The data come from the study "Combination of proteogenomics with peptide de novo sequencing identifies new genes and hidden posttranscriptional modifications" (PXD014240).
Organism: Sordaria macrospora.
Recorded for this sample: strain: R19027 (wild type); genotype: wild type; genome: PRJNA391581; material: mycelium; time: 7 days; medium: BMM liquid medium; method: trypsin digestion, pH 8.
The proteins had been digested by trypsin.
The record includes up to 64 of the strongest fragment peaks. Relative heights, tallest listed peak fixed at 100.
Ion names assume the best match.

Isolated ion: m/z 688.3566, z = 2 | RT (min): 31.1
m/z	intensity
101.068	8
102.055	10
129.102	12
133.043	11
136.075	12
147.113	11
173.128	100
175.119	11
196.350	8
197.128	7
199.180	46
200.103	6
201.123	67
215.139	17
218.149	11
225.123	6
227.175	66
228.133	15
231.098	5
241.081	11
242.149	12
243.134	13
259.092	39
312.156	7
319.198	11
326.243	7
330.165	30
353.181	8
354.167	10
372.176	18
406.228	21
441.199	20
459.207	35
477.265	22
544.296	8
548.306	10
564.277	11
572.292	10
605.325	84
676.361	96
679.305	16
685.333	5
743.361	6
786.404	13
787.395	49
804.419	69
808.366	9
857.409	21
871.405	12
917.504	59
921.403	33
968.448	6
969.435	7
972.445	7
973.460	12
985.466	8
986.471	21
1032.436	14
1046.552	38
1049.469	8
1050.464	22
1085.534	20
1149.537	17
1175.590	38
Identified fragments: 147.113 = y(1) +K; 218.149 = y(2) +A; 319.198 = y(3) +T; 406.228 = y(4) +S; 477.265 = y(5) +A; 548.306 = y(6) +A; 605.325 = y(7) +G; 676.361 = y(8) +A; 804.419 = y(9) +Q; 917.504 = y(10) +L; 1046.552 = y(11) +E; 1175.590 = y(12) +E; 201.123 = b(2) +SL; 330.165 = b(3) +E; 459.207 = b(4) +E; 572.292 = b(5) +L; 129.102 = y(1)-H2O; 786.404 = y(9)-H2O; 787.395 = y(9)-NH3; 312.156 = b(3)-H2O; 441.199 = b(4)-H2O; 173.128 = a(2); 544.296 = a(5); 200.103 = int(QA); 215.139 = int(LE-CO); 225.123 = int(LE-H2O); 231.098 = int(EE-CO); 241.081 = int(EE-H2O); 242.149 = int(LQ); 243.134 = int(LE); 259.092 = int(EE); 354.167 = int(LEE-H2O); 372.176 = int(LEE); 102.055 = Imm-E
Candidates: {"SLEELQAGAASTAK": "99%"}
Modifications: none | Formula: C57H98N16O23 | Calculated monoisotopic mass: 1374.6991 Da | Precursor error: -0.3 ppm | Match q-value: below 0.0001 | From protein: Uncharacterized protein (SMACR_05524, A0A8S8ZZB1) | Protein positions: 43-56 | Protein's organism: Sordaria macrospora | Measured neutral mass: 1374.699 Da | Order not shown by the fragments: S1-L2